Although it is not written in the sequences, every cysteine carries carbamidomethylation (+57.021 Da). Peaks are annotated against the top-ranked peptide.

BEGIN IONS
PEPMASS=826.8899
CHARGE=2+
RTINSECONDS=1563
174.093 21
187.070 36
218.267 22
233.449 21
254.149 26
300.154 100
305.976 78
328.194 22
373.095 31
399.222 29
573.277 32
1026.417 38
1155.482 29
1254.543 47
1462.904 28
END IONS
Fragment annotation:
- 573.277: y5
- 1155.482: y10
- 1254.543: y11
- 187.070: b2
- 300.154: b3
- 399.222: b4
Hits:
1) EGIVVESNHDSHMAK (0.90)
PTMs: none | Monoisotopic mass: 1651.7624 Da | Precursor mass error: +1.7 ppm | Share of listed intensity explained: 49% | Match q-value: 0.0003 | Organism: Homo sapiens | Measured neutral mass: 1651.765 Da

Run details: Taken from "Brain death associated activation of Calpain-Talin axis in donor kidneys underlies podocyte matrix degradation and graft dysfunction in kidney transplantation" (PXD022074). Taxon: Homo sapiens. Proteins were subjected to digestion with trypsin. Instrument of acquisition: Q Exactive HF.